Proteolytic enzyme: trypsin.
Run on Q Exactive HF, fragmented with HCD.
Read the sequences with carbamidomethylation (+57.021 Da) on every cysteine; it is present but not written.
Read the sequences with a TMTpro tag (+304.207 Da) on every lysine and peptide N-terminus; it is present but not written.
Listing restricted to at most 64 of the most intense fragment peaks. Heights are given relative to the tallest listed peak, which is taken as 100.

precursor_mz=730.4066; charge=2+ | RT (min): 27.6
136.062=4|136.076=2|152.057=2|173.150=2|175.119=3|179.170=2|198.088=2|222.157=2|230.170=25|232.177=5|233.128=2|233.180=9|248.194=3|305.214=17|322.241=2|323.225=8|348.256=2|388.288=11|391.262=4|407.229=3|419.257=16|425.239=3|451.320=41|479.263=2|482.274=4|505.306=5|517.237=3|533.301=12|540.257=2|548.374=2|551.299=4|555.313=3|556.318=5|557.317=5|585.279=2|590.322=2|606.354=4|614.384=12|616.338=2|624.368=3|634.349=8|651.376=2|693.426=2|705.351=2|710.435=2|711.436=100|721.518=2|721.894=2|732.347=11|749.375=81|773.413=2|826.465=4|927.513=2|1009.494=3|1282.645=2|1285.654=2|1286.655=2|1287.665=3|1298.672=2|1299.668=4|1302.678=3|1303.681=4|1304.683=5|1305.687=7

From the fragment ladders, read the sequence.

Precursor at m/z 730.4066 and 2+, hence neutral mass 1458.799 Da.

The y series goes from the C-terminus, and its starting value is water plus a proton (19.018):
y1 451.320: +432.302 = K(+304.21)
y2 614.384: +163.064 = Y
y3 711.436: +97.052 = P
y4 826.465: +115.029 = D
y5 927.513: +101.048 = T
From the last y ion to the intact peptide (MH+): 532.29 = a gap that may be M + P, or N + N, after taking off the terminal +304.21 (this step gives no order)

The b ions, taken from the N-terminus, build up from a proton (1.007):
b1 419.257: +418.250 = N with the terminal +304.21
b2 533.301: +114.044 = N
b3 634.349: +101.048 = T
b4 749.375: +115.026 = D
b6 1009.494: +260.119 = a gap that may be L/I + M(+15.99), or P + Y (this step gives no order)
Gap between the last b ion and the whole peptide (MH+, less water): 432.30 = K(+304.21)

The matched peptide reads NNTDPYK and has a calculated mass of 1458.796 Da.

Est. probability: 99%
Identified fragments: 136.076 (imm. Y) | 305.214 (cleaved tag) | 391.262 (a1) | 419.257 (b1) | 451.320 (y1) | 505.306 (a2) | 533.301 (b2) | 606.354 (a3) | 614.384 (y2) | 616.338 (b3-H2O) | 634.349 (b3) | 693.426 (y3-H2O) | 711.436 (y3) | 721.894 (precursor-NH3++) | 732.347 (b4-NH3) | 749.375 (b4) | 826.465 (y4) | 927.513 (y5) | 1009.494 (b6)